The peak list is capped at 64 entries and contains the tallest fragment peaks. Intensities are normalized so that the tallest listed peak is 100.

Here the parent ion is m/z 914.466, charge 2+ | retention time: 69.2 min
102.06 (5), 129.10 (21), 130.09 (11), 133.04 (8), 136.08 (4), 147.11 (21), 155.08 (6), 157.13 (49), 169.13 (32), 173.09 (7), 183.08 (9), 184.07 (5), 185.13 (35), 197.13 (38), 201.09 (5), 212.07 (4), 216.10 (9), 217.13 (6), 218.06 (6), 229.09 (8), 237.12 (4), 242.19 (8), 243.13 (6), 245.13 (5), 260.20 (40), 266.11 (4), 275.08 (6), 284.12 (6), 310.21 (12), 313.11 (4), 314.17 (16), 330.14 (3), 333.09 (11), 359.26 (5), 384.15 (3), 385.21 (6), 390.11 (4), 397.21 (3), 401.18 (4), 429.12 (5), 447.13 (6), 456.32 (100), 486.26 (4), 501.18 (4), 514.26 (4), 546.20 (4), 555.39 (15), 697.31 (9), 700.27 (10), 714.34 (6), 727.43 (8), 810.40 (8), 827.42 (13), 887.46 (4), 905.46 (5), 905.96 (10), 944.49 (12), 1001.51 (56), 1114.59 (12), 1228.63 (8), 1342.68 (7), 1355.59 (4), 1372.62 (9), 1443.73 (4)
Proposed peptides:
1. ALEATNNIGGC(cam)GDVPVLK - 99%
Modified residues: carbamidomethylation on C11
Calculated monoisotopic mass: 1826.9196 Da
Share of listed intensity explained: 90%
Bonds covered: 15 of 17
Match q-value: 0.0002
Ion assignments:
- 102.06: E immonium
- 129.10: y1-H2O
- 130.09: y1-NH3
- 133.04: C(cam) immonium
- 147.11: y1
- 155.08: int. AT-H2O
- 157.13: a2
- 169.13: int. VP-CO
- 173.09: int. AT
- 183.08: int. EA-H2O
- 185.13: b2
- 197.13: int. VP
- 201.09: int. EA
- 216.10: int. TN
- 218.06: int. GC(cam)
- 229.09: int. NN
- 242.19: y2-H2O
- 243.13: int. LE
- 260.20: y2
- 275.08: int. GGC(cam)
- 310.21: int. PVL
- 314.17: b3
- 330.14: int. TNN
- 333.09: int. C(cam)GD
- 359.26: y3
- 385.21: b4
- 390.11: int. GC(cam)GD
- 401.18: int. ATNN
- 456.32: y4
- 486.26: b5
- 555.39: y5
- 697.31: b7-NH3
- 714.34: b7
- 727.43: y7
- 810.40: b8-NH3
- 827.42: b8
- 887.46: y8
- 905.46: p-H2O(2+)
- 905.96: p-NH3(2+)
- 944.49: y9
- 1001.51: y10
- 1114.59: y11
- 1228.63: y12
- 1342.68: y13
- 1355.59: b14-NH3
- 1372.62: b14
- 1443.73: y14

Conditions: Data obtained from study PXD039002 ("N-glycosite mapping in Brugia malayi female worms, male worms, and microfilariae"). The sample was prepared from Brugia malayi. Sample conditions: material: microfilariae; time: microfilariae; treatment: PNGase F deglycosylation in 18O water; extract: total tryptic peptides (no enrichment). Digestion was done with trypsin. Recorded with HCD fragmentation (instrument: Q Exactive).